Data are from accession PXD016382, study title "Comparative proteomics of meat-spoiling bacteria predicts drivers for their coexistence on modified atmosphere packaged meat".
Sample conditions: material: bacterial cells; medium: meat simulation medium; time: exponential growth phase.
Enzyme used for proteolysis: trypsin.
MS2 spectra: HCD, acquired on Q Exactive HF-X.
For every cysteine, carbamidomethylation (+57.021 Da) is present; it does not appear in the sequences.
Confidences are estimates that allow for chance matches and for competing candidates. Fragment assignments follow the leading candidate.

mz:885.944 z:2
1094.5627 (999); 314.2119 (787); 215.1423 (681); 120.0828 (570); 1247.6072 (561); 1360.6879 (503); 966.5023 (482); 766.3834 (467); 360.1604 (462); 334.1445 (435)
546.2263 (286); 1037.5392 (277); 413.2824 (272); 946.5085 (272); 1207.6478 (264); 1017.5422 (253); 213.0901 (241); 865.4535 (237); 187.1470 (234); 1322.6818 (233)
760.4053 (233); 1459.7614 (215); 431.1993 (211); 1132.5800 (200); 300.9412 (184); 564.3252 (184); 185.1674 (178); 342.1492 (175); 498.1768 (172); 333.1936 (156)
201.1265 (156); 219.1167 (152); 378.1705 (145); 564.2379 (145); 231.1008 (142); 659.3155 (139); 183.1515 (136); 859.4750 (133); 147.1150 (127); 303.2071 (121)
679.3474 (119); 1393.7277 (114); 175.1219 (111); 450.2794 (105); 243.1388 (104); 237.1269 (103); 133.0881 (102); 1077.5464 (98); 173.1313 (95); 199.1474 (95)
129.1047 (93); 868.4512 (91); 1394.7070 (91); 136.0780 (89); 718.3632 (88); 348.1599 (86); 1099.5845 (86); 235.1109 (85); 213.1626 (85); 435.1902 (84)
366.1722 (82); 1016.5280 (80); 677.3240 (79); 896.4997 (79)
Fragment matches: 147.1150 = y1 | 303.2071 = y3 | 450.2794 = y4 | 564.3252 = y5 | 679.3474 = y6 | 766.3834 = y7 | 865.4535 = y8 | 966.5023 = y9 | 1037.5392 = y10 | 1094.5627 = y11 | 1207.6478 = y12 | 1322.6818 = y13 | 1393.7277 = y14 | 231.1008 = b2 | 378.1705 = b3 | 564.2379 = b5 | 677.3240 = b6 | 129.1047 = y1-H2O | 213.0901 = b2-H2O | 360.1604 = b3-H2O | 431.1993 = b4-H2O | 546.2263 = b5-H2O | 659.3155 = b6-H2O | 173.1313 = int. TV-CO | 201.1265 = int. TV | 219.1167 = int. FA | 334.1445 = int. FAD | 435.1902 = int. TFAD | 120.0828 = immonium F
Match: ETFADLGATVSDNFGVK, probability 0.99
PTMs: none | Molecular formula: C78H119N19O28 | Calculated mass: 1769.8472 Da | Share of listed intensity explained: 51% | Cleavages seen: 14 of 16 | Species: Brochothrix thermosphacta | Observed mass: 1769.873 Da